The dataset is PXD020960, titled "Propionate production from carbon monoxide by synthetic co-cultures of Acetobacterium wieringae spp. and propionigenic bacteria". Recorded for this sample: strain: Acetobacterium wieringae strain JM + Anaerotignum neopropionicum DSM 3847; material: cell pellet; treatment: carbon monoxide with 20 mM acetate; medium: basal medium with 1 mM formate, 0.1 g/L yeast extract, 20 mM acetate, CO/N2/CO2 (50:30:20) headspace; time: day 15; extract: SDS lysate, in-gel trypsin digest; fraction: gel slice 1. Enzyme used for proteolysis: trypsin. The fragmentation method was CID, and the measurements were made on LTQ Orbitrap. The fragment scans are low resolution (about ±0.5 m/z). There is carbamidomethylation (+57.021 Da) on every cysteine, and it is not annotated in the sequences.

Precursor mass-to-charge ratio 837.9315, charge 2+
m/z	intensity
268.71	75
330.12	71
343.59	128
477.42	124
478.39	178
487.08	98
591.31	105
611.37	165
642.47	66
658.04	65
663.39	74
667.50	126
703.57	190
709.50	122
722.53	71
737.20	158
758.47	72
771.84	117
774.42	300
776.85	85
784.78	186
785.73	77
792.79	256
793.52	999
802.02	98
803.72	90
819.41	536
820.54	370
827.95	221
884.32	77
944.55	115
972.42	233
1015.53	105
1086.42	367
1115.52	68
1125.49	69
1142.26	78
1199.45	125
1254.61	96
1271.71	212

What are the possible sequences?
  SPYQIAQLAGIECPK: 99%

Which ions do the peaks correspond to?
1086.42 = y10+ | 774.42 = y7+ | 972.42 = b9+ | 1271.71 = b12+ | 703.57 = y6+ | 1199.45 = y11+ | 944.55 = a9+ | 591.31 = y11-H2O++ | 1015.53 = y9+ | 1254.61 = b12-NH3+ | 884.32 = b8-NH3+ | 330.12 = b3-H2O+ | 1125.49 = b11-NH3+ | 642.47 = b6-H2O+

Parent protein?
Aldehyde-alcohol dehydrogenase (adhE, A0A136WFY6, Anaerotignum neopropionicum), residues 315 to 329.

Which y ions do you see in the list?
y6, y7, y9, y10 and y11.

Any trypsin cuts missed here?
There are none.